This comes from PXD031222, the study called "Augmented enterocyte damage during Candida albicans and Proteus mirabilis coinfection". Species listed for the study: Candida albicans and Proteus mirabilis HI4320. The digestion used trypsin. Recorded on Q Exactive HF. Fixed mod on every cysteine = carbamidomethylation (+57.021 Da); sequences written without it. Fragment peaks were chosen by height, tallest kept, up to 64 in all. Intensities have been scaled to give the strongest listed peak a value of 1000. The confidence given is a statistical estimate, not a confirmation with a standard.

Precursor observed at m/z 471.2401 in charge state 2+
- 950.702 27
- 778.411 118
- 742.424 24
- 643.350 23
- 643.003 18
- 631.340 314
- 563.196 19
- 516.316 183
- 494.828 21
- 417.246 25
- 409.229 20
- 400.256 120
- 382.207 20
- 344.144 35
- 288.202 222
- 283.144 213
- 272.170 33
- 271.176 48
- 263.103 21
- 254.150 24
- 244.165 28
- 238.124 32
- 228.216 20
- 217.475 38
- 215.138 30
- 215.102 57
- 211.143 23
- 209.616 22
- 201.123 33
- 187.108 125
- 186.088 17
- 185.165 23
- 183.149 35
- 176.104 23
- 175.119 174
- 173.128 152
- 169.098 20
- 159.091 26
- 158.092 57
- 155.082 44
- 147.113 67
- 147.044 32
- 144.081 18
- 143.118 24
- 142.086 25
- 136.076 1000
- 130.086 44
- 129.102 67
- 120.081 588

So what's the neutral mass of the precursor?
The value is 940.466 Da, the product of (m/z − 1.00728) and 2.

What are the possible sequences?
YFDVELR
ID confidence: 0.99

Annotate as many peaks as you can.
ion	m/z
immonium F	120.08
immonium Y	136.08
y1-NH3	158.09
y1	175.12
int. DV-CO	187.11
int. DV	215.10
int. FD	263.10
y2-NH3	271.18
a2	283.14
y2	288.20
int. DVE	344.14
y3	417.25
y4	516.32
y5	631.34
y6	778.41

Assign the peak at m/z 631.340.
It is y5 at m/z 631.340: the last 5 residues (DVELR), charge 1+.

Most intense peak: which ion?
Peak at m/z 136.076, assigned immonium Y: the immonium ion of tyrosine.